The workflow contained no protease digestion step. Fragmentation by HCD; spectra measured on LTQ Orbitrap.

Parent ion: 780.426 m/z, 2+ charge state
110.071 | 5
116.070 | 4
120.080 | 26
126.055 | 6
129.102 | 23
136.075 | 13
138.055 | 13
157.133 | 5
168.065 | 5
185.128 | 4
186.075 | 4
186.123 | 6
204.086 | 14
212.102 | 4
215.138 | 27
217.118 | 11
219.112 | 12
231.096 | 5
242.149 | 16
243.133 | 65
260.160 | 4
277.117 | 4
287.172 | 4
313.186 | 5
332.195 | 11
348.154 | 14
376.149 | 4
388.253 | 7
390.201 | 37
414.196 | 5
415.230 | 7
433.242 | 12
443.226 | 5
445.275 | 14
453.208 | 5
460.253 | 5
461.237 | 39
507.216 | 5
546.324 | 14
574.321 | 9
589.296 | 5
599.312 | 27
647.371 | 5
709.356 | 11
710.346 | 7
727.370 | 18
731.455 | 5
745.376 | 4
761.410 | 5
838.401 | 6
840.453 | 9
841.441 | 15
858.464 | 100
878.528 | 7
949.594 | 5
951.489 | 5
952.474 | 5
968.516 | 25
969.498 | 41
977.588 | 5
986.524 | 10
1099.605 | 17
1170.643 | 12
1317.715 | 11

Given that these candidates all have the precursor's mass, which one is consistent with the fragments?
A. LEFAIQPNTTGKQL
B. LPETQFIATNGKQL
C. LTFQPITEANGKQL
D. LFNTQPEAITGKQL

Best fit: A
Compare the matched b and y ions: 15 for A, 3 for B, 4 for C and 4 for D.

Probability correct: 99%
Peak labels:
y8 858.464
b2 243.133
y9-17 969.498
b4 461.237
b3 390.201
a2 215.138
PNTTGK internal 599.312
immonium F 120.080
y9-18 968.516
y10 1099.605
y2-18 242.149
y8-17 841.441
y4 445.275
EFA internal 348.154
y5 546.324
FA internal 219.112
y11 1170.643
a4 433.242
y12 1317.715
FAI internal 332.195
y9 986.524
b5 574.321
y8-18 840.453
y3 388.253
TGKQ internal 415.230
GK internal 186.123
FAIQ internal 460.253
y7 761.410
PNTT internal 414.196
AIQ internal 313.186
AI-28 internal 157.133
y6 647.371
b4-18 443.226
y2 260.160
AI internal 185.128
PN internal 212.102
TGK internal 287.172
EF internal 277.117